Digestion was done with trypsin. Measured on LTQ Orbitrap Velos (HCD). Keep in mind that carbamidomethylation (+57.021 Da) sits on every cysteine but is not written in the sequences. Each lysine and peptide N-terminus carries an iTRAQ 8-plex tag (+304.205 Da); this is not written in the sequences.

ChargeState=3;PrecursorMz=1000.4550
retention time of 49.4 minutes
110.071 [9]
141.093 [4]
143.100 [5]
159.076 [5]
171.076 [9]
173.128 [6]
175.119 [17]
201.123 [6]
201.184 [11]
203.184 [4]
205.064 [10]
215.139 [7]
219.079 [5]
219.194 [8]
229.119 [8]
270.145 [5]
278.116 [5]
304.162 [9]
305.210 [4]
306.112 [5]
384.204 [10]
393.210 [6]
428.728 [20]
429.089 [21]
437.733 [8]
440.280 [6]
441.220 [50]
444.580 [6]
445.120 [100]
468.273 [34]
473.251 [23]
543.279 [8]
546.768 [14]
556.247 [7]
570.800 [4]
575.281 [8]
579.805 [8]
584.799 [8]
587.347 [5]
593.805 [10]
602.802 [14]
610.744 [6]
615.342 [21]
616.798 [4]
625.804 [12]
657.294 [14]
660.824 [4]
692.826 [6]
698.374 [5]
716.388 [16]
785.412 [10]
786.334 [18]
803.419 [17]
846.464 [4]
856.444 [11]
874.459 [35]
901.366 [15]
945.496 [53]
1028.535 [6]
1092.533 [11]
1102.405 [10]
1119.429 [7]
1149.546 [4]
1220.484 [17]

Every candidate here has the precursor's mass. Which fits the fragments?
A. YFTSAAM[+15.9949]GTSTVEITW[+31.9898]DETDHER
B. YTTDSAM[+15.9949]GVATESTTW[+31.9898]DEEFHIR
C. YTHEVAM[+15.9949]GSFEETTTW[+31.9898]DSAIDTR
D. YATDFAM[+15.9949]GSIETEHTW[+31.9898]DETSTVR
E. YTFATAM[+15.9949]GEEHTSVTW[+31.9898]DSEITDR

A - YFTSAAM[+15.9949]GTSTVEITW[+31.9898]DETDHER. b and y ions that find a matching peak: 18 for A, 3 for B, 2 for C, 2 for D and 3 for E.

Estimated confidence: 90%
Ions assigned: 945.496 (b6), 441.220 (y3), 874.459 (b5), 468.273 (b1), 615.342 (b2), 786.334 (y6), 803.419 (b4), 1220.484 (y9), 175.119 (y1), 716.388 (b3), 901.366 (y7), 657.294 (y5), 856.444 (b5-H2O), 1092.533 (b7), 205.064 (int M[+15.9949]G), 785.412 (b4-H2O), 1102.405 (y8-NH3), 304.162 (y2), 110.071 (immonium H), 229.119 (int VE), 556.247 (y4), 215.139 (int IT), 1119.429 (y8), 173.128 (int TV-CO), 1028.535 (b7-CH4SO), 201.123 (int TV), 440.280 (a1), 610.744 (y9++), 587.347 (a2), 698.374 (b3-H2O), 306.112 (int M[+15.9949]GT), 219.079 (int AM[+15.9949]), 159.076 (int SA), 846.464 (a5), 1149.546 (b8), 305.210 (intact tag)